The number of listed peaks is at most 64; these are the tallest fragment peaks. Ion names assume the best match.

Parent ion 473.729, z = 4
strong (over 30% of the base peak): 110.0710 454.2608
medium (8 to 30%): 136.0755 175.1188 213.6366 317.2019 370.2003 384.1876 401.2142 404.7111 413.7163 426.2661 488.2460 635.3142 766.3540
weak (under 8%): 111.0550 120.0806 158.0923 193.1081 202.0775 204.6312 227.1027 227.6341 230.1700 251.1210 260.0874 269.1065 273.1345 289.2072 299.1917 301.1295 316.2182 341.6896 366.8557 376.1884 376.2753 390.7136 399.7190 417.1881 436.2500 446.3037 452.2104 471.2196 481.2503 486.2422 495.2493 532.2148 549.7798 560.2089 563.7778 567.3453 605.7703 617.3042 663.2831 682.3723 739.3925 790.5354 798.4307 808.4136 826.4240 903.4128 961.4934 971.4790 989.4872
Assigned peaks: y1 = 175.12 | y3 = 401.21 | y4 = 488.25 | y5 = 635.31 | y6 = 766.35 | y7 = 903.41 | y7 2+ = 452.21 | y10 2+ = 605.77 | y11 2+ = 663.28 | b1 = 317.20 | b2 = 454.26 | b2 2+ = 227.63 | b3 = 567.35 | b4 = 682.37 | b4 2+ = 341.69 | b5 = 739.39 | b5 2+ = 370.20 | b6 = 826.42 | b6 2+ = 413.72 | b7 = 989.49 | b7 2+ = 495.25 | b8 2+ = 563.78 | b8 3+ = 376.19 | y1-NH3 = 158.09 | y3-NH3 = 384.19 | y4-NH3 = 471.22 | y5-H2O = 617.30 | b2-H2O = 436.25 | b6-H2O = 808.41 | b6-H2O 2+ = 404.71 | b7-H2O = 971.48 | b7-H2O 2+ = 486.24 | a1 = 289.21 | a2 = 426.27 | a6 = 798.43 | a7 = 961.49 | internal PE = 227.10 | internal DGS = 260.09 | internal HM = 269.11 | internal YH-CO = 273.13 | internal YH = 301.13 | H immonium = 110.07 | F immonium = 120.08 | Y immonium = 136.08 | tag ion = 230.17
Best candidate: (tmt)-SHIDGSYHMFSPER
Posterior probability: 0.99
Other possibilities: n/a
Modifications: a TMT 6/10/11-plex tag on the N-terminus
Chemical formula: C80[13C]4H123N22[15N]O25S
Calculated monoisotopic mass: 1890.8886 Da
Intensity explained: 85%
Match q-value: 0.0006
Protein: Queuine tRNA-ribosyltransferase (tgt, A0A1Z3W6U7)
Location: 116-129
Measured neutral mass: 1890.887 Da

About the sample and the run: The biological material was derived from Chryseobacterium sp. P567. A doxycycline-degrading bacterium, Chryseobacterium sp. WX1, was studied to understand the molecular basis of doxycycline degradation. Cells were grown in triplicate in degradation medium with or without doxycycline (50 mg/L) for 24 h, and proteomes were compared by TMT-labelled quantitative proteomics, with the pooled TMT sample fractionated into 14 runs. Conditions of this sample: strain: WX1; material: cells; time: 24 h; medium: doxycycline degradation medium. enzyme=trypsin. Mass spectrometer: Orbitrap Exploris 480. Fragmentation method: HCD.